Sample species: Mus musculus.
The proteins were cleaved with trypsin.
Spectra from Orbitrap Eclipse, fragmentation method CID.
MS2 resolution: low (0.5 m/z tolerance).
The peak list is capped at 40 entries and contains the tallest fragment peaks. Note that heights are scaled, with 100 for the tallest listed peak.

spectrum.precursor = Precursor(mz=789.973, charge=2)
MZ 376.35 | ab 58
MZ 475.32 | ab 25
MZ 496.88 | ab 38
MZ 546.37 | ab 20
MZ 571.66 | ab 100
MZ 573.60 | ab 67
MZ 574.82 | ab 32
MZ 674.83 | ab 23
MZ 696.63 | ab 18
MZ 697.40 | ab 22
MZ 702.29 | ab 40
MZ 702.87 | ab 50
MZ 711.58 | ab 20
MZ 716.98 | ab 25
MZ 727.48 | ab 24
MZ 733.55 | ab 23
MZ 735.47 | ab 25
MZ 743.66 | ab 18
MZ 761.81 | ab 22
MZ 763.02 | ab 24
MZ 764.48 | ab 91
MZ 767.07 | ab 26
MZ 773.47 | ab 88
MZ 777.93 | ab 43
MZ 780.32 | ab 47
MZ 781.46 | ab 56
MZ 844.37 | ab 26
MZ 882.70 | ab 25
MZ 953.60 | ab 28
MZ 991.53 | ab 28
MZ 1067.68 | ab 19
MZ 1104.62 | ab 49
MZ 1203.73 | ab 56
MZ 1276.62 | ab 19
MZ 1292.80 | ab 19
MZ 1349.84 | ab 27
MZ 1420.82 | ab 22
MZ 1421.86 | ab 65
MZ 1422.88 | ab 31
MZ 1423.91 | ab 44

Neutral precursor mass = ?
Take the m/z, subtract 1.00728, multiply what remains by 2, and you get 1577.931 Da.

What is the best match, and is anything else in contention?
{"(tmt)-GPQNAFFLVK(tmt)": "99%"}

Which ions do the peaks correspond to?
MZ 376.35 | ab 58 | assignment y1
MZ 475.32 | ab 25 | assignment y2
MZ 496.88 | ab 38 | assignment ?
MZ 546.37 | ab 20 | assignment ?
MZ 571.66 | ab 100 | assignment ?
MZ 573.60 | ab 67 | assignment ?
MZ 574.82 | ab 32 | assignment ?
MZ 674.83 | ab 23 | assignment ?
MZ 696.63 | ab 18 | assignment ?
MZ 697.40 | ab 22 | assignment b5
MZ 702.29 | ab 40 | assignment ?
MZ 702.87 | ab 50 | assignment ?
MZ 711.58 | ab 20 | assignment ?
MZ 716.98 | ab 25 | assignment ?
MZ 727.48 | ab 24 | assignment ?
MZ 733.55 | ab 23 | assignment ?
MZ 735.47 | ab 25 | assignment y4
MZ 743.66 | ab 18 | assignment ?
MZ 761.81 | ab 22 | assignment ?
MZ 763.02 | ab 24 | assignment ?
MZ 764.48 | ab 91 | assignment ?
MZ 767.07 | ab 26 | assignment ?
MZ 773.47 | ab 88 | assignment ?
MZ 777.93 | ab 43 | assignment ?
MZ 780.32 | ab 47 | assignment ?
MZ 781.46 | ab 56 | assignment precursor-H2O++
MZ 844.37 | ab 26 | assignment b6
MZ 882.70 | ab 25 | assignment y5
MZ 953.60 | ab 28 | assignment y6
MZ 991.53 | ab 28 | assignment b7
MZ 1067.68 | ab 19 | assignment y7
MZ 1104.62 | ab 49 | assignment b8
MZ 1203.73 | ab 56 | assignment b9
MZ 1276.62 | ab 19 | assignment ?
MZ 1292.80 | ab 19 | assignment y9
MZ 1349.84 | ab 27 | assignment ?
MZ 1420.82 | ab 22 | assignment ?
MZ 1421.86 | ab 65 | assignment ?
MZ 1422.88 | ab 31 | assignment ?
MZ 1423.91 | ab 44 | assignment ?

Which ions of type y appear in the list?
y1, y2, y4, y5, y6, y7 and y9.

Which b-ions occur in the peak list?
b5, b6, b7, b8 and b9.

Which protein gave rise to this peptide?
Transcriptional enhancer factor TEF-1 (Tead1, P30051), residues 280 to 289.